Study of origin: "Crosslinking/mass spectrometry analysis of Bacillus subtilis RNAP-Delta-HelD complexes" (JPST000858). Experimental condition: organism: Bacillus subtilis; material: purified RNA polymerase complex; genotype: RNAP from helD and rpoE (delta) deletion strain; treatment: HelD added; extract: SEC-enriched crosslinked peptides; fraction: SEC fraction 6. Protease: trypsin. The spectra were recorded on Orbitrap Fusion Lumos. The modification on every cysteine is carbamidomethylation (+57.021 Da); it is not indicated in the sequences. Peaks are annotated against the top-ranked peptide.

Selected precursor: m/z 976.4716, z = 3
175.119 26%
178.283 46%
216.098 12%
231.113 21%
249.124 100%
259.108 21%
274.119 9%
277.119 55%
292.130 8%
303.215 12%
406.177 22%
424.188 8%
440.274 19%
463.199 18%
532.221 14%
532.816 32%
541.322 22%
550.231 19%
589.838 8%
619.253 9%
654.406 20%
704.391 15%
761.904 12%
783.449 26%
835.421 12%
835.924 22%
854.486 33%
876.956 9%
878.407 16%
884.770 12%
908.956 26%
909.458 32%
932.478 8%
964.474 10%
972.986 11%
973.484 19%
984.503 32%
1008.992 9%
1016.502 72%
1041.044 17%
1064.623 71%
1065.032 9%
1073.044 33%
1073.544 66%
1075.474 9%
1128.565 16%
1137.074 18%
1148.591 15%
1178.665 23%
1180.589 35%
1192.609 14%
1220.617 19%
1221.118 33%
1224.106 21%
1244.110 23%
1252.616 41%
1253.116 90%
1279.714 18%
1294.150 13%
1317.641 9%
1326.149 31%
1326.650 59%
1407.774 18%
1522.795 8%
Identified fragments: 175.119 -> y1; 303.215 -> y2; 440.274 -> y3; 541.322 -> y4; 654.406 -> y5; 783.449 -> y6; 854.486 -> y7; 1064.623 -> y9; 532.816 -> y9++; 1178.665 -> y10; 589.838 -> y10++; 1279.714 -> y11; 1407.774 -> y12; 704.391 -> y12++; 1522.795 -> y13; 761.904 -> y13++; 835.421 -> y14++; 908.956 -> y15++; 972.986 -> y16++; 1016.502 -> y17++; 1073.044 -> y18++; 1137.074 -> y19++; 1180.589 -> y20++; 1224.106 -> y21++; 1252.616 -> y22++; 1326.149 -> y23++; 277.119 -> b2; 424.188 -> b3; 876.956 -> y15-CH4SO++; 964.474 -> y16-NH3++; 984.503 -> y17-CH4SO++; 1041.044 -> y18-CH4SO++; 1128.565 -> y19-NH3++; 1148.591 -> y20-CH4SO++; 1220.617 -> y22-CH4SO++; 1244.110 -> y22-NH3++; 1294.150 -> y23-CH4SO++; 1317.641 -> y23-NH3++; 259.108 -> b2-H2O; 406.177 -> b3-H2O; 463.199 -> b4-H2O; 550.231 -> b5-H2O; 878.407 -> b8-H2O; 249.124 -> a2; 216.098 -> internal SQ; 274.119 -> internal FGS-H2O; 292.130 -> internal FGS; 835.924 -> y14++ M+1; 909.458 -> y15++ M+1; 973.484 -> y16++ M+1; 1073.544 -> y18++ M+1; 1221.118 -> y22-CH4SO++ M+1; 1253.116 -> y22++ M+1; 1326.650 -> y23++ M+1
Assignment: EFFGSSQLSQFM[Oxidation]DQTNPLAELTHKR
P(correct): 0.99
Other candidates: n/a
Modifications: oxidation on M12
Formula: C128H195N35O42S
Bonds covered: 22 of 24